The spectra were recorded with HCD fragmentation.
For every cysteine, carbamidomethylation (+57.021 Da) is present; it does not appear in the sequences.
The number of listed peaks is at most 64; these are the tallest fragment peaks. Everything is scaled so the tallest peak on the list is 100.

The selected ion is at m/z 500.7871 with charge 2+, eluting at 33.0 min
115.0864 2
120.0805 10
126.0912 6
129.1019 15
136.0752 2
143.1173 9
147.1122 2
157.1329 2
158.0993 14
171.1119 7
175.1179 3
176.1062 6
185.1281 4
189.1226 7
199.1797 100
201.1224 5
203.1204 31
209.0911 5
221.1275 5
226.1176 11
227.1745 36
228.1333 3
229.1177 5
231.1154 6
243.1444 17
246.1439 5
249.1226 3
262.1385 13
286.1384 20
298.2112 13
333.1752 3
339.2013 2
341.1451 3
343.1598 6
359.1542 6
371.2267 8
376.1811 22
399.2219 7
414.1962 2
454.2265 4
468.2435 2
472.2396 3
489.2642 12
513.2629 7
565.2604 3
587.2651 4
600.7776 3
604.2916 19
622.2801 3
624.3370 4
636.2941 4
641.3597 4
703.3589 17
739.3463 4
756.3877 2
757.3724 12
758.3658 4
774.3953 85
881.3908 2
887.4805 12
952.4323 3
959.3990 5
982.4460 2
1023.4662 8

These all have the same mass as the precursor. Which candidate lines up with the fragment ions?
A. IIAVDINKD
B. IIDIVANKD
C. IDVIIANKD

A
Matching b and y ions: 9 for A, 5 for B and 4 for C.

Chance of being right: 99%
Annotated peaks:
143.1173 → int. AV-CO
157.1329 → int. IA-CO
171.1119 → int. AV
185.1281 → int. IA
199.1797 → a2
201.1224 → int. DI-CO
227.1745 → b2
228.1333 → int. IN
229.1177 → int. DI
243.1444 → int. NK
262.1385 → y2
286.1384 → int. AVD
298.2112 → b3
343.1598 → int. DIN
359.1542 → y3-NH3
376.1811 → y3
399.2219 → int. IAVD
472.2396 → y4-NH3
489.2642 → y4
587.2651 → y5-NH3
604.2916 → y5
703.3589 → y6
756.3877 → y7-H2O
757.3724 → y7-NH3
774.3953 → y7
887.4805 → y8